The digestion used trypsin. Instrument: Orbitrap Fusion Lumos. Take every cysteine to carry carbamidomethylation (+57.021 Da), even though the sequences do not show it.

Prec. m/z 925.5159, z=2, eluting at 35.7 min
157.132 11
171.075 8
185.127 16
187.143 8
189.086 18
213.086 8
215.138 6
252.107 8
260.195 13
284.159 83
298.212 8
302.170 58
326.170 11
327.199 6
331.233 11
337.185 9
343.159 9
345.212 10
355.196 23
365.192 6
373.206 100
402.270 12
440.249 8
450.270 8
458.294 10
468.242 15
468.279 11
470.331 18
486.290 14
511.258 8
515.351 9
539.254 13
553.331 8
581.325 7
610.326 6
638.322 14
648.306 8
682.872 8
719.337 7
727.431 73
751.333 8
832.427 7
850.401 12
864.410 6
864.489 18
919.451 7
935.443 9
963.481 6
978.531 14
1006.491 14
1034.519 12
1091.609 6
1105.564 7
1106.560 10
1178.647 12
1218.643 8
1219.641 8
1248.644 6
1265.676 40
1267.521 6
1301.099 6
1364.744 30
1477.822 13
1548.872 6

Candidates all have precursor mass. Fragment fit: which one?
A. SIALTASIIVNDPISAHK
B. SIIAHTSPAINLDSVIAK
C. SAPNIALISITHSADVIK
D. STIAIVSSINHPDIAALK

Best fit: D

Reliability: 99%
Fragment assignments:
mz,ion
373.206,b(4)
284.159,b(3)-H2O
727.431,y(7)
302.170,b(3)
1265.676,y(12)
1364.744,y(13)
355.196,b(4)-H2O
864.489,y(8)
189.086,b(2)
185.127,int. IA
468.242,int. PDIAA
486.290,b(5)
978.531,y(9)
260.195,y(2)
1477.822,y(14)
402.270,y(4)
1178.647,y(11)
331.233,y(3)
157.132,int. IA-CO
326.170,int. PDI
468.279,b(5)-H2O
345.212,a(4)
458.294,a(5)
515.351,y(5)
252.107,int. NH
187.143,int. TI-CO
213.086,int. PD
682.872,y(13)²⁺
298.212,int. IAI
171.075,b(2)-H2O
581.325,int. PDIAAL
1548.872,y(15)
1248.644,y(12)-NH3
215.138,int. TI
1091.609,y(10)
365.192,int. INH